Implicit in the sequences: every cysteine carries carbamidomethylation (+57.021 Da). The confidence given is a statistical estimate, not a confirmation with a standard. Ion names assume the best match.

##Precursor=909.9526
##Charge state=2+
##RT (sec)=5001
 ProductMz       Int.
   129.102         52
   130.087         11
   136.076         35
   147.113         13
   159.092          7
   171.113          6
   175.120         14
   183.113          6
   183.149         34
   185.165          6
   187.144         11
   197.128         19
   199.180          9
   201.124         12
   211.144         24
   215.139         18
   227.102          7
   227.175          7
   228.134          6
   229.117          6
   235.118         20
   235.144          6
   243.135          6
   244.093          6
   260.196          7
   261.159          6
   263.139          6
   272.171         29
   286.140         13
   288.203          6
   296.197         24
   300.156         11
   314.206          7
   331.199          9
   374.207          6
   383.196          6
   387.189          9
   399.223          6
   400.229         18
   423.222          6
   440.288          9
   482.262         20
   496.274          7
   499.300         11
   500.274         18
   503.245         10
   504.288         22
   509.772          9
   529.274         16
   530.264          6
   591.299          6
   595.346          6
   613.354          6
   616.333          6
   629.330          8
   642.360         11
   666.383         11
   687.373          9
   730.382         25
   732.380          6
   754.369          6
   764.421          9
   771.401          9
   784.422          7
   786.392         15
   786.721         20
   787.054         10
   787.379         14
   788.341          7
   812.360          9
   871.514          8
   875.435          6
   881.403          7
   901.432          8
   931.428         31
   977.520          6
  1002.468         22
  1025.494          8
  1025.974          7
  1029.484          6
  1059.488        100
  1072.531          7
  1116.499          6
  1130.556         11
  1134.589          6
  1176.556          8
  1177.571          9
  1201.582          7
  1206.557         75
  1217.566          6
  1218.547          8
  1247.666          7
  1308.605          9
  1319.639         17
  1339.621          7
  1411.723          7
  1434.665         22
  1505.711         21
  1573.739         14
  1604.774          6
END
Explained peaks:
175.12 → y1 +R
272.17 → y2 +P
400.23 → y3 +Q
529.27 → y4 +E
642.36 → y5 +I
771.40 → y6 +E
931.43 → y7 +C
1002.47 → y8 +A
1059.49 → y9 +G
1206.56 → y10 +F
1319.64 → y11 +L
1434.67 → y12 +D
1505.71 → y13 +A
1604.77 → y14 +V
215.14 → b2 +IT
314.21 → b3 +V
500.27 → b5 +AD
613.35 → b6 +L
1177.57 → b11
754.37 → y6-NH3
197.13 → b2-H2O
296.20 → b3-H2O
482.26 → b5-H2O
595.35 → b6-H2O
187.14 → a2
901.43 → precursor-NH3++
171.11 → int(VA)
183.11 → int(TV-H2O)
201.12 → int(TV)
229.12 → int(DL)
243.14 → int(EI)
261.16 → int(LF)
286.14 → int(VAD)
300.16 → int(ADL)
387.19 → int(TVAD)
399.22 → int(VADL)
Best candidate: ITVADLFGACEIEQPR
ID confidence: 0.99
Alternative assignments: none
PTMs: only the fixed ones
Theoretical neutral mass: 1817.8982 Da
Precursor error: -4.1 ppm
Share of listed intensity explained: 48%
Bond coverage: 14 of 15
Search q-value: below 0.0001
Protein match: glutathione transferase (100118227, A0A7M6UDL9)
Protein's organism: Nasonia vitripennis
Precursor neutral mass: 1817.891 Da
Residues whose order the peaks leave open: I1-T2

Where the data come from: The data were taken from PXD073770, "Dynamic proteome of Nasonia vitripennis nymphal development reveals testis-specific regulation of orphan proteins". organism=Nasonia vitripennis. Digest: trypsin. MS instrument: Q Exactive HF.